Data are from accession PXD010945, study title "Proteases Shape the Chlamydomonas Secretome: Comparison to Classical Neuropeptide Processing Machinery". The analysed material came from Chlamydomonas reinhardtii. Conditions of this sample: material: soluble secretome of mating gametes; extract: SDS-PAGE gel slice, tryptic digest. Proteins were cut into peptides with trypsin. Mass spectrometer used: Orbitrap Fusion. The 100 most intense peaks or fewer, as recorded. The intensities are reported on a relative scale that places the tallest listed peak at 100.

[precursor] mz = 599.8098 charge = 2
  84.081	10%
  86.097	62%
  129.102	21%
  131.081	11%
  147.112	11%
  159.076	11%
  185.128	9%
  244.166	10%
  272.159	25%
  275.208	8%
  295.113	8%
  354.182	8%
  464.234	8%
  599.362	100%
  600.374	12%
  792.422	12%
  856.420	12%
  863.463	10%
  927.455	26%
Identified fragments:
84.081 → immonium K-NH3
86.097 → immonium L/I
129.102 → y1-H2O
131.081 → a2
147.112 → y1
159.076 → b2
185.128 → AL internal
244.166 → a3
272.159 → b3
275.208 → y2
464.234 → y8 2+
792.422 → y7-CH4SO
856.420 → y7
863.463 → y8-CH4SO
927.455 → y8
ID: SALAGVM[+15.9949]YDKK (confidence 0.99)
Modifications: oxidation on M7 | Formula: C52H87N13O17S | Theoretical neutral mass: 1197.6064 Da | Mass error: -1.1 ppm | Intensity explained: 66% | Cleavages seen: 5 of 10 | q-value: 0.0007 | Source protein: Carboxypeptidase (CHLRE_17g734900v5, A0A2K3CRC1) | Residues: 75-85 | Species: Chlamydomonas reinhardtii | Observed mass: 1197.605 Da | Order not fixed by the main ion series: S1-A2, G5-D9